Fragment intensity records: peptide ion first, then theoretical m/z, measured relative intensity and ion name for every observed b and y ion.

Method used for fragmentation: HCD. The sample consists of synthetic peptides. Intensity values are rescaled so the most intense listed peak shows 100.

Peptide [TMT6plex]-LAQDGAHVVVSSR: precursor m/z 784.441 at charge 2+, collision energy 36
"175.119","27" = y1;
"262.151","5" = y2;
"343.254","41" = b1;
"349.183","9" = y3;
"414.291","29" = b2;
"448.251","13" = y4;
"461.751","91" = b7²⁺;
"511.285","51" = b8²⁺;
"542.350","10" = b3;
"547.320","15" = y5;
"560.819","44" = b9²⁺;
"610.353","9" = b10²⁺;
"646.388","9" = y6;
"657.377","67" = b4;
"714.398","5" = b5;
"783.447","16" = y7;
"785.435","34" = b6;
"854.484","3" = y8;
"911.506","100" = y9;
"922.494","24" = b7;
"1021.563","10" = b8;
"1026.533","17" = y10;
"1120.631","12" = b9;
"1154.591","26" = y11;
"1219.700","5" = b10;
"1225.628","54" = y12;
"1393.764","11" = b12

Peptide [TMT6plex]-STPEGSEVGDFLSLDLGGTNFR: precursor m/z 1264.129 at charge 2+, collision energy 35
"175.119","11" = y1;
"317.202","30" = b1;
"322.187","4" = y2;
"418.250","51" = b2;
"436.230","3" = y3;
"537.278","3" = y4;
"594.299","4" = y5;
"644.345","23" = b4;
"651.321","14" = y6;
"701.367","8" = b5;
"764.405","100" = y7;
"788.399","9" = b6;
"879.432","14" = y8;
"917.441","28" = b7;
"992.516","7" = y9;
"1016.510","15" = b8;
"1055.508","4" = y20²⁺;
"1073.531","5" = b9;
"1079.548","17" = y10;
"1188.558","39" = b10;
"1192.632","9" = y11;
"1335.627","10" = b11;
"1339.700","51" = y12;
"1448.711","10" = b12;
"1454.727","5" = y13;
"1511.749","22" = y14;
"1535.743","3" = b13;
"1610.817","13" = y15;
"1648.827","3" = b14;
"1739.860","4" = y16;
"1763.854","18" = b15;
"1826.892","3" = y17;
"1883.913","11" = y18

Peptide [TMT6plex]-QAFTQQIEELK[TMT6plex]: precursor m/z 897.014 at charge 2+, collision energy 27
"358.229","100" = b1;
"376.276","96" = y1;
"429.266","69" = b2;
"489.360","65" = y2;
"576.334","63" = b3;
"618.402","47" = y3;
"677.382","41" = b4;
"747.445","60" = y4;
"805.441","37" = b5;
"860.529","36" = y5;
"933.499","48" = b6;
"988.588","28" = y6;
"1046.583","35" = b7;
"1116.646","19" = y7;
"1175.626","28" = b8;
"1217.694","33" = y8;
"1304.668","36" = b9;
"1364.762","29" = y9;
"1417.752","24" = b10;
"1435.799","43" = y10

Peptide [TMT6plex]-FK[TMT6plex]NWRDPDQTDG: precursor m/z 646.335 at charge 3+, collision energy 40
"191.066","74" = y2;
"292.114","13" = y3;
"367.752","26" = b2²⁺;
"377.239","30" = b1;
"424.773","70" = b3²⁺;
"517.813","61" = b4²⁺;
"595.864","17" = b5²⁺;
"632.252","17" = y6;
"653.377","70" = b6²⁺;
"701.903","13" = b7²⁺;
"759.417","100" = b8²⁺;
"780.884","13" = y11²⁺;
"823.446","17" = b9²⁺

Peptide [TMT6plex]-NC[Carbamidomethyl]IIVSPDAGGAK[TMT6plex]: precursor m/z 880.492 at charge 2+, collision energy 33
"344.213","28" = b1;
"376.276","36" = y1;
"422.740","1" = y7²⁺;
"447.313","12" = y2;
"504.244","55" = b2;
"504.334","15" = y3;
"561.356","22" = y4;
"617.328","89" = b3;
"632.393","86" = y5;
"730.412","100" = b4;
"747.420","7" = y6;
"829.480","75" = b5;
"844.473","82" = y7;
"916.512","47" = b6;
"931.505","77" = y8;
"1030.573","50" = y9;
"1128.592","27" = b8;
"1143.657","29" = y10;
"1199.629","4" = b9;
"1256.741","8" = y11;
"1313.672","2" = b11;
"1384.709","3" = b12;
"1416.772","4" = y12

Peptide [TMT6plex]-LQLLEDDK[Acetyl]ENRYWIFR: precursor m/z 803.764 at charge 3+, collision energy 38
"175.119","70" = y1;
"322.187","20" = y2;
"343.254","40" = b1;
"435.271","13" = y3;
"470.761","2" = y6²⁺;
"471.313","45" = b2;
"527.783","29" = y7²⁺;
"584.397","40" = b3;
"621.351","17" = y4;
"677.357","100" = y9²⁺;
"678.366","25" = b9²⁺;
"697.481","25" = b4;
"734.870","59" = y10²⁺;
"784.414","24" = y5;
"792.384","18" = y11²⁺;
"813.438","16" = b11²⁺;
"826.524","15" = b5;
"856.905","7" = y12²⁺;
"894.970","11" = b12²⁺;
"913.447","10" = y13²⁺;
"941.551","28" = b6;
"969.989","11" = y14²⁺;
"988.010","22" = b13²⁺;
"1034.018","12" = y15²⁺;
"1044.552","14" = b14²⁺;
"1056.578","31" = b7;
"1118.086","14" = b15²⁺;
"1226.683","4" = b8;
"1355.726","3" = b9

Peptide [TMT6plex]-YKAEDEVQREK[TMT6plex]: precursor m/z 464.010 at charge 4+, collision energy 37
"261.168","3" = b2²⁺;
"296.686","30" = b3²⁺;
"331.213","6" = y3²⁺;
"361.208","8" = b4²⁺;
"376.276","26" = y1;
"393.234","41" = b1;
"395.243","17" = y4²⁺;
"418.721","12" = b5²⁺;
"444.777","38" = y5²⁺;
"450.240","2" = b9³⁺;
"483.243","5" = b6²⁺;
"487.602","2" = y10³⁺;
"505.318","14" = y2;
"509.298","66" = y6²⁺;
"521.328","29" = b2;
"566.812","100" = y7²⁺;
"592.366","6" = b3;
"596.806","2" = b8²⁺;
"631.333","57" = y8²⁺;
"666.852","30" = y9²⁺;
"721.408","4" = b4;
"730.899","3" = y10²⁺

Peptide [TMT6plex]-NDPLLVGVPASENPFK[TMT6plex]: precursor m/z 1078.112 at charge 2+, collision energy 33
"344.213","12" = b1;
"376.276","21" = y1;
"459.240","100" = b2;
"523.344","1" = y2;
"556.293","6" = b3;
"620.397","46" = y3;
"669.377","22" = b4;
"734.440","17" = y4;
"782.461","42" = b5;
"863.482","5" = y5;
"881.529","27" = b6;
"938.551","28" = b7;
"950.514","8" = y6;
"1021.552","4" = y7;
"1037.619","38" = b8;
"1118.604","74" = y8;
"1205.709","1" = b10;
"1217.673","5" = y9;
"1274.694","30" = y10;
"1373.763","12" = y11;
"1421.784","1" = b12;
"1486.847","3" = y12;
"1535.827","4" = b13;
"1696.984","12" = y14